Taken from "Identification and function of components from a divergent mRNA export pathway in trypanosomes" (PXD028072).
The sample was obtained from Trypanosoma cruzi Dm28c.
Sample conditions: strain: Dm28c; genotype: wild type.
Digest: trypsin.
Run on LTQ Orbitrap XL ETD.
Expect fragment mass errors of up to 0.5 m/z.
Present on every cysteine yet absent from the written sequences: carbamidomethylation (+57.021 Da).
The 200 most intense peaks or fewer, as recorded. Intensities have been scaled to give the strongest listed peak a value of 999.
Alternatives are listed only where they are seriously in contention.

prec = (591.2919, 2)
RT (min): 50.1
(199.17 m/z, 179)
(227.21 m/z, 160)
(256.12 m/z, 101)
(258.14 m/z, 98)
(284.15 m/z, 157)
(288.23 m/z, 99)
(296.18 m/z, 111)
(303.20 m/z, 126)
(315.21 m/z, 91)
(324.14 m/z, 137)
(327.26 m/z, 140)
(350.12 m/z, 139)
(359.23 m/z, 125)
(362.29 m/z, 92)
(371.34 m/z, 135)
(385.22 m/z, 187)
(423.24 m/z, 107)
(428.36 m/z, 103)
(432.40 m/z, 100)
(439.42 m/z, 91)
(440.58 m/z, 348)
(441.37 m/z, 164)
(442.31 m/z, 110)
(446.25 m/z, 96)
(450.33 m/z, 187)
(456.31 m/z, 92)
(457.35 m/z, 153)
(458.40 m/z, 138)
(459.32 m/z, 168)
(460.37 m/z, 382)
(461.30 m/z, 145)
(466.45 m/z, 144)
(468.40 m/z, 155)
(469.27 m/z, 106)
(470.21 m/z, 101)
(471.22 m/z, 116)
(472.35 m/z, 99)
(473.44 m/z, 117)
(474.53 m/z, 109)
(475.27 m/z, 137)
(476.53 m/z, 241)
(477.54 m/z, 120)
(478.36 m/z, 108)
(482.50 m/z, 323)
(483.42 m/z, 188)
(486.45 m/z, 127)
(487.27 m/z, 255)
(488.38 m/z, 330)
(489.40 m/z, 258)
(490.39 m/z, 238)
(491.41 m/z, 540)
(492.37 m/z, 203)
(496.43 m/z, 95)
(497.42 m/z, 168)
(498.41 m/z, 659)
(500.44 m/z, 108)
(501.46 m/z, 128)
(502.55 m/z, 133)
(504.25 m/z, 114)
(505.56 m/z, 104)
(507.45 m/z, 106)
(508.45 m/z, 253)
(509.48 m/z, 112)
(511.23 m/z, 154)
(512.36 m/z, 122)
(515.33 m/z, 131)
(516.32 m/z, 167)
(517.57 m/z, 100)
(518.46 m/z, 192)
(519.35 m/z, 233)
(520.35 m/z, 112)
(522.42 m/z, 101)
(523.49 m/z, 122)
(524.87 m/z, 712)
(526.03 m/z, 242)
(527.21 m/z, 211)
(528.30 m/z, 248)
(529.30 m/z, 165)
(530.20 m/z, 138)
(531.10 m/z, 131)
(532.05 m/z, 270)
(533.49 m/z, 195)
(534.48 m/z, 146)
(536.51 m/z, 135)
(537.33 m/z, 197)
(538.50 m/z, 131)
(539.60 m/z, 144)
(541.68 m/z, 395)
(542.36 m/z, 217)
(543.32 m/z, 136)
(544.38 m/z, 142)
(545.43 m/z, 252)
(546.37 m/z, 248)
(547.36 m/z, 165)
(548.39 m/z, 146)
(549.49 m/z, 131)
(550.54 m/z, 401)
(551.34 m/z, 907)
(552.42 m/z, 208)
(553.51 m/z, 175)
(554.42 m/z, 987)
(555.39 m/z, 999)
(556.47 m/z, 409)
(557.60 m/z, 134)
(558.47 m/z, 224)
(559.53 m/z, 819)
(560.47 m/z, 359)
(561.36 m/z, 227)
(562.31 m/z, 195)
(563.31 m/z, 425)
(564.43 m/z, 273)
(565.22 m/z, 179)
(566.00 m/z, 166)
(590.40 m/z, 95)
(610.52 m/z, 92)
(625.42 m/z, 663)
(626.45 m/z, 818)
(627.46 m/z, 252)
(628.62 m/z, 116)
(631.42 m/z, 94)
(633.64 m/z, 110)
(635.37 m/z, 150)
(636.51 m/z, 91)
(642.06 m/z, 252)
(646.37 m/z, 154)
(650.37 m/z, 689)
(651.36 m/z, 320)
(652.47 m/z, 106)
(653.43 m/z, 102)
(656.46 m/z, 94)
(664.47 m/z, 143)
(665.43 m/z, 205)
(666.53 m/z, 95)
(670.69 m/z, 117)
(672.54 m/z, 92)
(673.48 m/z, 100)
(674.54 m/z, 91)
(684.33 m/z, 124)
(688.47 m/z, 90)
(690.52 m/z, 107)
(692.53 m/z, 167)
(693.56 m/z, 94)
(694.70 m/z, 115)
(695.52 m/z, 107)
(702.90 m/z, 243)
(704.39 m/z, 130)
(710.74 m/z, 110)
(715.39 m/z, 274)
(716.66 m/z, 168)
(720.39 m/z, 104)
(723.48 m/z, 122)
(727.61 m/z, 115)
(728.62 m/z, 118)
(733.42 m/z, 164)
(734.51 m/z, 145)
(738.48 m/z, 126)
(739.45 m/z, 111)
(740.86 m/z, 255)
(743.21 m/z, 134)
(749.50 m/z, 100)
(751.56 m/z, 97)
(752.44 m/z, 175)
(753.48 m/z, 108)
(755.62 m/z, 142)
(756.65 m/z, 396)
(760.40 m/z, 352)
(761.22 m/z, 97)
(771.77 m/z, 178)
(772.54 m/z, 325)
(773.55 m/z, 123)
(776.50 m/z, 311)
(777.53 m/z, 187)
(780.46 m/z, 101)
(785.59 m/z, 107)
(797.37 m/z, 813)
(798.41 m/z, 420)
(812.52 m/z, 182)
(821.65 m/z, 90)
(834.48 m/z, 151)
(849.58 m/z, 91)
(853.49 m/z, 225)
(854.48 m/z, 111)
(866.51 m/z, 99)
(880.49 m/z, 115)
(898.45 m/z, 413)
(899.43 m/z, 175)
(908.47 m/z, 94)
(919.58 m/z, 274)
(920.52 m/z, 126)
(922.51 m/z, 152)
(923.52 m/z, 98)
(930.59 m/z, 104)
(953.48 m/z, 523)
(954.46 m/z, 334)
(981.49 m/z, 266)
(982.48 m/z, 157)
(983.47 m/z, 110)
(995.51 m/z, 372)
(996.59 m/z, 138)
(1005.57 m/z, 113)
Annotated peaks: y(2) +QR = 303.20, y(4) +TM(+15.99) = 551.34, y(5) +V = 650.37, y(6) +F = 797.37, y(7) +T = 898.45, y(8) +P = 995.51, y(8)++ = 498.41, b(2) +WP = 284.15, b(3) +T = 385.22, b(5) +FV = 631.42, a(2) = 256.12, y(4) 13C = 552.42, y(5) 13C = 651.36, y(6) 13C = 798.41, y(7) 13C = 899.43, y(8) 13C = 996.59
Peptide: WPTFVTM(+15.99)QR, probability 90%
Modifications: oxidation on M7
Elemental formula: C54H80N14O14S
Precursor mass error: -0.6 ppm
Matched intensity: 14%
Backbone bonds with an ion: 6 of 8
Neutral mass: 1180.569 Da
Order taken from the database: T6-M7, Q8-R9